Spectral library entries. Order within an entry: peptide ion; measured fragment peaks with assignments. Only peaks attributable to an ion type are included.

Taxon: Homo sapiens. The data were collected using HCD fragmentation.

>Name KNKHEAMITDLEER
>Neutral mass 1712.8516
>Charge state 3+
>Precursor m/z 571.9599
Peak m/z, I [%], annotation
102.056, 4, Imm-E
104.054, 7, Imm-M
110.072, 9, Imm-H
175.091, 4, internal-AM-CO
175.119, 20, y1
201.088, 4, internal-EA
203.086, 5, internal-AM
215.139, 4, internal-IT
217.082, 6, internal-TD
226.119, 5, b2-NH3
243.148, 4, b2
267.110, 5, internal-HE
287.135, 3, y2-NH3
304.162, 27, y2
319.175, 5, b5++
330.167, 4, internal-ITD
346.181, 9, b6-NH3++
354.694, 17, b6++
371.241, 5, b3
381.685, 4, y6++
411.699, 12, b7-NH3++
420.214, 42, b7++
433.205, 16, y3
468.245, 6, b8-NH3++
476.757, 30, b8++
490.291, 4, b4-H2O
527.281, 5, b9++
546.290, 40, y4
565.959, 5, parent-H2O+++
566.288, 8, parent-NH3+++
584.795, 7, b10++
637.344, 4, b5
661.317, 42, y5
672.319, 5, y11++
708.380, 6, b6
744.352, 3, y6-H2O
762.365, 100, y6
793.387, 5, y13++
822.397, 4, b7-NH3
839.422, 17, b7
875.449, 30, y7
952.507, 5, b8
1006.491, 14, y8
1077.530, 7, y9
1206.576, 4, y10
$$$$
Estimated confidence: 99%

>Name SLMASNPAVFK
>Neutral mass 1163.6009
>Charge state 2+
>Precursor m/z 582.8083
Peak m/z, I [%], annotation
104.053, 25, Imm-M
120.081, 5, Imm-F
129.102, 3, y1-H2O
130.086, 3, y1-NH3
141.103, 2, internal-PA-CO
147.113, 5, y1
159.076, 4, internal-AS
169.097, 6, internal-PA
173.128, 100, a2
175.090, 9, internal-MA-CO
201.123, 45, b2
202.082, 2, internal-SN
203.085, 8, internal-MA
212.103, 2, internal-NP
268.165, 6, internal-PAV
273.119, 2, internal-ASN
283.141, 3, internal-NPA
290.117, 2, internal-MAS
294.181, 11, y2
299.137, 1, internal-SNP
332.164, 7, b3
370.171, 7, internal-ASNP
382.209, 2, internal-NPAV
393.249, 6, y3
403.198, 2, b4
415.234, 2, internal-PAVF
561.339, 24, y5
675.383, 6, y6
762.414, 27, y7
833.451, 34, y8
946.485, 1, y9-H2O
964.492, 29, y9
$$$$
Estimated confidence: 99%